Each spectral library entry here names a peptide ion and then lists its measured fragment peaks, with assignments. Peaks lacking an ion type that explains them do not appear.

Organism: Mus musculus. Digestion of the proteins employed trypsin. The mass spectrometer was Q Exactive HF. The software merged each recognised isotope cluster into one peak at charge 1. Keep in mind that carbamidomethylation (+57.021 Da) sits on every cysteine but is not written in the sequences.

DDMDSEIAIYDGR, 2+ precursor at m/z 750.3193
104.053 [45] [immonium M]
136.075 [9] [immonium Y]
158.092 [7] [y(1)-NH3+]
175.118 [14] [y(1)+]
185.128 [6] [internal-IA]
199.072 [4] [internal-SE-H2O]
203.066 [18] [a(2)+]
215.113 [7] [y(2)-NH3+]
217.081 [9] [internal-SE]
219.079 [7] [internal-DM-CO]
231.060 [25] [b(2)+]
232.140 [100] [y(2)+]
247.074 [18] [internal-DM]
314.097 [8] [internal-DSE-H2O]
330.137 [7] [y(3)-NH3+]
332.108 [6] [internal-DSE]
334.105 [6] [a(3)+]
344.091 [5] [b(3)-H2O+]
347.167 [14] [y(3)+]
362.100 [9] [b(3)+]
401.202 [4] [internal-SEIA]
459.114 [4] [b(4)-H2O+]
477.128 [10] [b(4)+]
493.200 [5] [y(4)-NH3+]
510.229 [44] [y(4)+]
623.312 [34] [y(5)+]
675.189 [7] [b(6)-H2O+]
693.194 [4] [b(6)+]
694.349 [87] [y(6)+]
807.433 [53] [y(7)+]
936.474 [12] [y(8)+]
1023.510 [31] [y(9)+]
1138.526 [20] [y(10)+]
Confidence: 0.99

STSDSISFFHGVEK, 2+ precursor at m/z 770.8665
110.071 [52] [immonium H]
120.080 [37] [immonium F]
129.102 [72] [y(1)-H2O+]
130.086 [28] [y(1)-NH3+]
147.112 [37] [y(1)+]
161.091 [57] [a(2)+]
171.076 [51] [b(2)-H2O+]
189.086 [57] [b(2)+]
290.097 [27] [internal-SDS]
373.132 [25] [b(4)-H2O+]
432.242 [58] [y(4)+]
460.163 [26] [b(5)-H2O+]
569.296 [31] [y(5)+]
716.367 [20] [y(6)+]
950.460 [100] [y(8)+]
1150.589 [28] [y(10)+]
Confidence: 0.99

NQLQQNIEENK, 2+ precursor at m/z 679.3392
101.071 [27] [immonium Q]
129.102 [43] [y(1)-H2O+]
130.087 [8] [y(1)-NH3+]
147.112 [15] [y(1)+]
226.082 [51] [b(2)-NH3+]
243.108 [100] [b(2)+]
261.155 [31] [y(2)+]
338.184 [15] [b(3)-H2O+]
339.167 [13] [b(3)-NH3+]
356.192 [35] [b(3)+]
372.185 [18] [y(3)-H2O+]
390.199 [17] [y(3)+]
467.227 [12] [b(4)-NH3+]
501.227 [11] [y(4)-H2O+]
519.240 [24] [y(4)+]
632.325 [9] [y(5)+]
746.366 [13] [y(6)+]
857.404 [16] [y(7)-NH3+]
874.425 [14] [y(7)+]
985.458 [20] [y(8)-NH3+]
1115.557 [15] [y(9)+]
Confidence: 0.99